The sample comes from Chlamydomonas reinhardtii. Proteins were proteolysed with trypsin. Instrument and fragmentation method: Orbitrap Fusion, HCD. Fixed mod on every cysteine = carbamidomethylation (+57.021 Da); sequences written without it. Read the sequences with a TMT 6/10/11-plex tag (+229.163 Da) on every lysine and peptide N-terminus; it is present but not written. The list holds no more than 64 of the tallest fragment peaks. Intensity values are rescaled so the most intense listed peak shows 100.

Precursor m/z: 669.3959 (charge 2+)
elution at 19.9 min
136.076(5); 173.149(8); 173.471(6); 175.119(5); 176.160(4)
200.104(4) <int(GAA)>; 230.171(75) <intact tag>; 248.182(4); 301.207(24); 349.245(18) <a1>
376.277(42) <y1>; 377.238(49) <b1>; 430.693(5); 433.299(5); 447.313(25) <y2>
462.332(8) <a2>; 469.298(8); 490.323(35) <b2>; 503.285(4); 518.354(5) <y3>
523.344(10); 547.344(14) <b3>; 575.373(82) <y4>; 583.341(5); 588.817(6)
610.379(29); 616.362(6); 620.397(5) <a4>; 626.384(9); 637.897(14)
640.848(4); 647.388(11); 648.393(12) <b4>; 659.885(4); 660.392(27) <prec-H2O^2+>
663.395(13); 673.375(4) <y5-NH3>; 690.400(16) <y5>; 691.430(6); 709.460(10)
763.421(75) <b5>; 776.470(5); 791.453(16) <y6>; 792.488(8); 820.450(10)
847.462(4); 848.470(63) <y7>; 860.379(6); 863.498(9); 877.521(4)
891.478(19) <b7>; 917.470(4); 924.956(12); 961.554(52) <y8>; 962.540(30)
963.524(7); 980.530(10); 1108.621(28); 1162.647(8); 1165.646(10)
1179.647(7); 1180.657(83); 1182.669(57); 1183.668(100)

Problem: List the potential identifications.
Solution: FLGTDGAAK
Confidence: high, 99%

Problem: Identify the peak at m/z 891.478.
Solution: m/z 891.478 represents b7, namely the first 7 residues (FLGTDGA), charge 1+.

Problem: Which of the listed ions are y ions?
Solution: y1, y2, y3, y4, y5, y6, y7 and y8.